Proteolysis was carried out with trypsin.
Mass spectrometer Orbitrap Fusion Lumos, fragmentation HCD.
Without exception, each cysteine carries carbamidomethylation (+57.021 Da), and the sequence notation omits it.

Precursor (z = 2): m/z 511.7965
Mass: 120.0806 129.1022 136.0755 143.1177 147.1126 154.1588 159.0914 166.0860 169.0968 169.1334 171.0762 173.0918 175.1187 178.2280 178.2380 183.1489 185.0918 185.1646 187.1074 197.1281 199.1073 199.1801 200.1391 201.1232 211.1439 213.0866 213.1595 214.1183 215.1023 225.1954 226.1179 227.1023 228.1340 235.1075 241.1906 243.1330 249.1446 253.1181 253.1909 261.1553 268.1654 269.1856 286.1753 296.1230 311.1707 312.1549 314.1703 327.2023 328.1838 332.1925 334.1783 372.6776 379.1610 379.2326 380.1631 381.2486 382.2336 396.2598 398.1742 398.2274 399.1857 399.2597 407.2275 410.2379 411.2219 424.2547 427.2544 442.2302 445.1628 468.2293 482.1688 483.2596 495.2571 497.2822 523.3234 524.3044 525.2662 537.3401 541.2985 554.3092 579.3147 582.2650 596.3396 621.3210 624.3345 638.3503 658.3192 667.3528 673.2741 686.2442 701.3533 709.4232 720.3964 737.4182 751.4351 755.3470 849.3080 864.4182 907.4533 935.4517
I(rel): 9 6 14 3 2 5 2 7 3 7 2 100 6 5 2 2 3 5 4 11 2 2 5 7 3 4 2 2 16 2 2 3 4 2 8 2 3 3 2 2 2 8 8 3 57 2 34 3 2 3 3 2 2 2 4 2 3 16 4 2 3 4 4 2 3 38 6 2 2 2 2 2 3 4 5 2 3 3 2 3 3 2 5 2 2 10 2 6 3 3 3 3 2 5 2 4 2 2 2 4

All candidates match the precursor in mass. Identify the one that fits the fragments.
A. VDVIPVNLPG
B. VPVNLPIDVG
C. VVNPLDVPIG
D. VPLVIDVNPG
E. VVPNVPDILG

It's A: VDVIPVNLPG.

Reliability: strong
Ions assigned: 173.0918 [y2], 187.1074 [a2], 215.1023 [b2], 268.1654 [y3-H2O], 286.1753 [y3], 311.1707 [internal PVN], 314.1703 [b3], 327.2023 [internal VNL], 328.1838 [internal DVI], 399.2597 [a4], 424.2547 [internal IPVN], 427.2544 [b4], 524.3044 [b5], 579.3147 [y6-NH3], 596.3396 [y6], 709.4232 [y7], 720.3964 [b7-NH3], 737.4182 [b7]